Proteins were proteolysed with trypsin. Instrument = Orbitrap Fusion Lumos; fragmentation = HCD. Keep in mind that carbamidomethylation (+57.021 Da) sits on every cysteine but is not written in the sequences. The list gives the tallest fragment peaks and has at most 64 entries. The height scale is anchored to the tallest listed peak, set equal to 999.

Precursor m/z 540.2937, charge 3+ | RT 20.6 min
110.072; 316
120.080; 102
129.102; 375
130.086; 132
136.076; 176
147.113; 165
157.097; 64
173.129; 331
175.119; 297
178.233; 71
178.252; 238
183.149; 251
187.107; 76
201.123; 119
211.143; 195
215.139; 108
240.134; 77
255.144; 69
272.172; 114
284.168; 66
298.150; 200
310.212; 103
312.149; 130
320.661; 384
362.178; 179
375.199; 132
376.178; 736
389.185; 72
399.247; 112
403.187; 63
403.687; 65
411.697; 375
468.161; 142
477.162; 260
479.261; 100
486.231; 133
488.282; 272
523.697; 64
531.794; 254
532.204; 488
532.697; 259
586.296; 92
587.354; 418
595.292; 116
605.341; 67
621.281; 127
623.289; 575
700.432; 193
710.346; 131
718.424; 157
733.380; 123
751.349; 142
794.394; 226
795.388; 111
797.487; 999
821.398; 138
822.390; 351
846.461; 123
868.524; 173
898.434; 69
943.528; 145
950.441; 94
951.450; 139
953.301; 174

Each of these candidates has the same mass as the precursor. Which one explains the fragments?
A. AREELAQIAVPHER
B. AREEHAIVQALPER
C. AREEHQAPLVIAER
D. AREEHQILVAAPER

Option: C; peptide: AREEHQAPLVIAER. b and y ions with a match: 2 for A, 4 for B, 15 for C and 7 for D.

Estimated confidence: 0.99
Assigned peaks:
175.119 y(1)
375.199 y(3)
488.282 y(4)
587.354 y(5)
700.432 y(6)
797.487 y(7)
399.247 y(7)++
868.524 y(8)
486.231 b(4)
623.289 b(5)
312.149 b(5)++
751.349 b(6)
376.178 b(6)++
822.390 b(7)
411.697 b(7)++
403.187 b(7)-NH3++
595.292 a(5)
794.394 a(7)
183.149 int(PL-CO)
211.143 int(PL)
310.212 int(PLV)
110.072 H immonium
403.687 b(7)-NH3++ iso1